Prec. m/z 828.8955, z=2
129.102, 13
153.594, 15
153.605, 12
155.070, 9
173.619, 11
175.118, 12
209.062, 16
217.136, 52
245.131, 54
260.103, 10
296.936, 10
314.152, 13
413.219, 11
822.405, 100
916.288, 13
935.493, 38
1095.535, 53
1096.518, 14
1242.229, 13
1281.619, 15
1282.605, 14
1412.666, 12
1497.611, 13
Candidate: MLMSVC[Carbamidomethyl]IPTYGQTR 0.90
Modifications: carbamidomethylation on C6
Precursor mass error: -4.2 ppm
Share of listed intensity explained: 64%
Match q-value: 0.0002
Source protein: Glycosyltransferase 2-like domain-containing protein (NITMOv2_3494, A0A0K2GG15)
Position in protein: 1-14
Species: Nitrospira moscoviensis
Neutral mass: 1655.776 Da
Order taken from the database: M1-L2, S4-V5, P8-T13
Assigned peaks:
y1: 175.12
y7: 822.41
y8: 935.49
y9: 1095.54
y11: 1281.62
y12: 1412.67
b2: 245.13
a2: 217.14

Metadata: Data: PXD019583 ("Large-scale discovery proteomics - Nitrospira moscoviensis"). Organism: Nitrospira moscoviensis. Recorded for this sample: run type: fraction series; strain: M-1; genome: NZ_CP011801.1; material: cells; medium: NOB mineral salts medium with nitrite; setting: membrane bioreactor, steady state; extract: soluble protein fraction, high pH reversed-phase fractionated; fraction: high pH fraction 7. Protein cleavage by trypsin. The instrument in this experiment was Q Exactive.